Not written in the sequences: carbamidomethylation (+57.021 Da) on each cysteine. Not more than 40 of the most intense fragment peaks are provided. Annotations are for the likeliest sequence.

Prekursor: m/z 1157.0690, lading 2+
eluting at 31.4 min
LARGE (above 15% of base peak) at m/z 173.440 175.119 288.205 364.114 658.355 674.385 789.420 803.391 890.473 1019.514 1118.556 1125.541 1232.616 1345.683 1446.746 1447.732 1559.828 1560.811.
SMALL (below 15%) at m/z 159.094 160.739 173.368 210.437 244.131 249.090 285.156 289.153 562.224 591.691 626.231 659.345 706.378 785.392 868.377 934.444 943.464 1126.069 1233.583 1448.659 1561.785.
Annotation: y1 175.12 | y2 288.21 | y6 674.39 | y7 789.42 | y8 890.47 | y9 1019.51 | y10 1118.56 | y11 1232.62 | y12 1345.68 | y13 1446.75 | y14 1559.83 | b2 249.09 | b3 364.11 | b7-CH4SO 803.39 | int. DK 244.13
Interpretation: M[Oxidation]TDFDKLTLNVETDGSIEIR 99%
Calculated monoisotopic mass: 2312.1206 Da
Share of listed intensity explained: 51%
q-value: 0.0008
Stretches of unproven order: M1-T2, F4-K6, G15-E18

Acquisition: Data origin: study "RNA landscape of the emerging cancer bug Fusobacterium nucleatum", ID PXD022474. The sample material stems from Fusobacterium nucleatum subsp. nucleatum ATCC 23726. The sample: strain: ATCC 23726. Enzyme used for proteolysis: trypsin. Instrument = Orbitrap Fusion; fragmentation = HCD.